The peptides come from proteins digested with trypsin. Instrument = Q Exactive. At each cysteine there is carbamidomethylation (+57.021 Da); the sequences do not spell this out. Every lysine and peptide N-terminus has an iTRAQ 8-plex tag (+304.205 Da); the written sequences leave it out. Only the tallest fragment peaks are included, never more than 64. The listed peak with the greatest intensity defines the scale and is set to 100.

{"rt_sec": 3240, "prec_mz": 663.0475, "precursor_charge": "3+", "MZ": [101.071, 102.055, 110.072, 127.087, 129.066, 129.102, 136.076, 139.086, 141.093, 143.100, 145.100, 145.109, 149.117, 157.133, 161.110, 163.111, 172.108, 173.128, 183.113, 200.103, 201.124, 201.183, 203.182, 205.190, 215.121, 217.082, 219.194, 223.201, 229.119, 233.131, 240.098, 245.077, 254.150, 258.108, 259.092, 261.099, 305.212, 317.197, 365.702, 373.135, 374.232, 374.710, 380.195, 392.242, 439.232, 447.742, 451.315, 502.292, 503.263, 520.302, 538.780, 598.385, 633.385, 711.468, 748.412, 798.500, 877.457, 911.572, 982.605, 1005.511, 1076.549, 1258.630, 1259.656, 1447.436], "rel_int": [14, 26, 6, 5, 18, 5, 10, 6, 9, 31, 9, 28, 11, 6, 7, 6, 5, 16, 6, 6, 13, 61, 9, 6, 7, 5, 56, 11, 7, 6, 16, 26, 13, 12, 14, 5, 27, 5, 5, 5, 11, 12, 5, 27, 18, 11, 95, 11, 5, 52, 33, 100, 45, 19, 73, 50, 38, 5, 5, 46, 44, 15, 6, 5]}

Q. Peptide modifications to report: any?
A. No.

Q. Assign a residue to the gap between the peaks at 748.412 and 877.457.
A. The separation is 129.045, consistent with glutamate (E) at residue mass 129.043.

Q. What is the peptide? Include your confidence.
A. SQLDEQALSLFK (confidence 99%)

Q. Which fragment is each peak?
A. y2 598.385, y1 451.315, b4 748.412, b2 520.302, y4 798.500, b6 1005.511, b3 633.385, b7 1076.549, b5 877.457, whole tag 305.212, b1 392.242, int DE 245.077, immonium E 102.055, y3 711.468, int LS-CO 173.128, int EQ-H2O 240.098, immonium Q 101.071, int LS 201.124, int EQ 258.108, b2-H2O 502.292, int LD 229.119, int LS-H2O 183.113, int QA 200.103, int DEQ 373.135, int QA-CO 172.108, int DE-CO 217.082

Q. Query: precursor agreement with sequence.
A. Error -2.0 ppm vs. calculated m/z 663.0488.

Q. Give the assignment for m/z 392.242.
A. mz=392.242; ion=b1; description=the first residue (S), charge 1+

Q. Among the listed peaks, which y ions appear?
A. y1, y2, y3 and y4.

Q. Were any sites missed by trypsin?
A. No missed cleavages.